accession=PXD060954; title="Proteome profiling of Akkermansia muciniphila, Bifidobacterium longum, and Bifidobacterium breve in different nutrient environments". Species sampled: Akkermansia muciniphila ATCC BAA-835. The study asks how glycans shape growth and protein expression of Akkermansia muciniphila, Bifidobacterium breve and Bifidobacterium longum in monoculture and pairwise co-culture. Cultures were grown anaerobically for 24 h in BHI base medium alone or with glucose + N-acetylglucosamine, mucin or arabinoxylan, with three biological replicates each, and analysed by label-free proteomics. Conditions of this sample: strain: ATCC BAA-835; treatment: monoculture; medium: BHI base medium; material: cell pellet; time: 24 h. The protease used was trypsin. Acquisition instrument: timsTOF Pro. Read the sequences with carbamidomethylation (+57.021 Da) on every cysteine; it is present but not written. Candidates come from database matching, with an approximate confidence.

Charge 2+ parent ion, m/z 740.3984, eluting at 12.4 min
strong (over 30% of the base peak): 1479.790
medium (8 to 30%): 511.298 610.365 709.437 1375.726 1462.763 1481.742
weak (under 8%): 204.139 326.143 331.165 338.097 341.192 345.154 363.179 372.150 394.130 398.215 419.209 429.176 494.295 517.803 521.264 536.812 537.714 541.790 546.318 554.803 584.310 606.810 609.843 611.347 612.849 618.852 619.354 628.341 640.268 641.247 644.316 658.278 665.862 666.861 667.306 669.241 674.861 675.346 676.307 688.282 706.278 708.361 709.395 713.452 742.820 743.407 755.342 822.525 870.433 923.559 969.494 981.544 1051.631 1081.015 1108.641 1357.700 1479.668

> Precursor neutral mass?
Take the m/z, subtract 1.00728, multiply what remains by 2, and you get 1478.782 Da.

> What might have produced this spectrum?
NEQGQTLVVIGHGK - very high

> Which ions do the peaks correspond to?
- 341.192: y3
- 398.215: y4
- 511.298: y5
- 610.365: y6
- 709.437: y7
- 822.525: y8
- 923.559: y9
- 1051.631: y10
- 1108.641: y11
- 618.852: y12^2
- 372.150: b3
- 429.176: b4
- 658.278: b6
- 870.433: b8
- 969.494: b9
- 517.803: y10-NH3^2
- 546.318: y11-NH3^2
- 609.843: y12-H2O^2
- 674.861: y13-NH3^2
- 640.268: b6-H2O
- 641.247: b6-NH3
- 1479.790: precursor